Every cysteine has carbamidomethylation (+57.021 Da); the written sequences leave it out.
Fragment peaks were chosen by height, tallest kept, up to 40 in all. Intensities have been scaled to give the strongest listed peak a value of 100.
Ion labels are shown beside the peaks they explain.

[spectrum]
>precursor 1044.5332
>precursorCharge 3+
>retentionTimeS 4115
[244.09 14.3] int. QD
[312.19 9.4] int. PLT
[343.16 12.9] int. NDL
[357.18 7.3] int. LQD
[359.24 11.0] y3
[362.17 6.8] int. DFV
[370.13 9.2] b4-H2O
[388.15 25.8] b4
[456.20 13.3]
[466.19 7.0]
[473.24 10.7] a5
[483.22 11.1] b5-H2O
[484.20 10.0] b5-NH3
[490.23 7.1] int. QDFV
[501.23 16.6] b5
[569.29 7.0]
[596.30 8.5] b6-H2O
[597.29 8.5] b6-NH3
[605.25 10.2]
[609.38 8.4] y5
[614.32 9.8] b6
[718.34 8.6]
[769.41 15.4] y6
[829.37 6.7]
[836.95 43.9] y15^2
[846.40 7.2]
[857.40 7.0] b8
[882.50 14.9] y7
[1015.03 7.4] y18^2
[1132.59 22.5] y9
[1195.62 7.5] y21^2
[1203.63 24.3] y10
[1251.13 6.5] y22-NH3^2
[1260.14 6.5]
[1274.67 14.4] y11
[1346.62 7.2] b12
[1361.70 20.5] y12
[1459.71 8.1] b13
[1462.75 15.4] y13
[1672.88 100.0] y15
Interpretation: TGNDLLQDFVDQIPLTSAASYLCHLAIR (99%)
PTMs: only the fixed ones | Molecular formula: C138H219N37O44S | Monoisotopic mass: 3130.5757 Da | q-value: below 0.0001

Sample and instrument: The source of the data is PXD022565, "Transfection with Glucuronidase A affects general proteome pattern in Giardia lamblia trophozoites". The sample originates from Giardia duodenalis assemblage B. Experimental condition: strain: WBC6; material: trophozoites; genotype: wild type (untransfected); medium: modified TYI-S-33. Digestion enzyme: trypsin. MS/MS on Q Exactive HF, fragmentation by HCD.